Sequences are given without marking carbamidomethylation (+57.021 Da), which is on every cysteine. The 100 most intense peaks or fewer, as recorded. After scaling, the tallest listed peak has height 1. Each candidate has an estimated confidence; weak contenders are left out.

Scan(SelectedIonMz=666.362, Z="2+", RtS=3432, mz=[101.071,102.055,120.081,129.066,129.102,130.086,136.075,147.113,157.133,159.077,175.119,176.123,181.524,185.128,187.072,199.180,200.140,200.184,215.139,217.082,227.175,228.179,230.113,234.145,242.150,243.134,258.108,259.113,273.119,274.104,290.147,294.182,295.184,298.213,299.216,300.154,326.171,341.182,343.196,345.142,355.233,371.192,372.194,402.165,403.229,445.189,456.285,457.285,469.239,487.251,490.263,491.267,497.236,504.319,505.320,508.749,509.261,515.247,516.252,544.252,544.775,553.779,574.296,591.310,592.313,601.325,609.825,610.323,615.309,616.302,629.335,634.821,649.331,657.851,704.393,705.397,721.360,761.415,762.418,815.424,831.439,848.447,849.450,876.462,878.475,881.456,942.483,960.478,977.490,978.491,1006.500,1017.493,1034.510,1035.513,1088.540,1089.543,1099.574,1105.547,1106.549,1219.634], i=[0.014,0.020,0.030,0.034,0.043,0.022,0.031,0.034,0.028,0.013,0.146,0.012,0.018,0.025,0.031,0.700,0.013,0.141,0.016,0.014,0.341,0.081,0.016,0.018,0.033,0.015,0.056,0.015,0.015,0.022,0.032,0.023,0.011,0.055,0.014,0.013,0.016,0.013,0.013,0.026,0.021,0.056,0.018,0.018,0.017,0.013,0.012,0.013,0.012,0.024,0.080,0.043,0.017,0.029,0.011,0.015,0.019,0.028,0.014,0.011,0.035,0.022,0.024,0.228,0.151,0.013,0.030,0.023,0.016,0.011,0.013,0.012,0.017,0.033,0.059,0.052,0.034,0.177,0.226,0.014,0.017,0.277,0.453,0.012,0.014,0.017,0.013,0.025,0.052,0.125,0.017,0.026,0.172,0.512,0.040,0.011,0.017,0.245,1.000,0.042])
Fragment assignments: 175.119: y(1) +R; 290.147: y(2) +D; 403.229: y(3) +I; 490.263: y(4) +S; 591.310: y(5) +T; 704.393: y(6) +I; 761.415: y(7) +G; 848.447: y(8) +S; 977.490: y(9) +E; 1034.510: y(10) +G; 1105.547: y(11) +A; 609.825: y(12)++ +L; 227.175: b(2) +LL; 298.213: b(3) +A; 355.233: b(4) +G; 273.119: y(2)-NH3; 1017.493: y(10)-NH3; 508.749: y(10)-H2O++; 199.180: a(2); 657.851: prec-NH3++; 101.071: int AG-CO; 129.066: int AG; 157.133: int LA-CO; 159.077: int GE-CO; 185.128: int LA; 187.072: int GE; 215.139: int IT; 217.082: int ES; 242.150: int LAG; 258.108: int AGE; 274.104: int GES; 345.142: int AGES; 371.192: int LAGE; 102.055: imm(E); 176.123: y(1) isotope; 200.184: a(2) isotope; 228.179: b(2) isotope; 259.113: int AGE isotope; 299.216: b(3) isotope; 372.194: int LAGE isotope; 491.267: y(4) isotope; 592.313: y(5) isotope; 610.323: y(12)++ isotope; 705.397: y(6) isotope
Peptide call: LLAGESGITSIDR (near certain, 99%)
PTMs: none | Chemical formula: C56H98N16O21 | Backbone bonds with an ion: 12 of 12 | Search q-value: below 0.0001 | Protein match: 3-oxoacyl-[acyl-carrier-protein] synthase I, chloroplastic (KIW84_072307, A0A9D4VL38) | Location: 101-113 | Species: Pisum sativum | Observed mass: 1330.709 Da | Order not shown by the fragments: none

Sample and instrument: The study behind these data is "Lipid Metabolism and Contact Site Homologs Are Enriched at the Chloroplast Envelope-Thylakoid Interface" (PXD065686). Organism(s): Lathyrus oleraceus. Proteins were cut into peptides with trypsin. Instrument = Orbitrap Eclipse.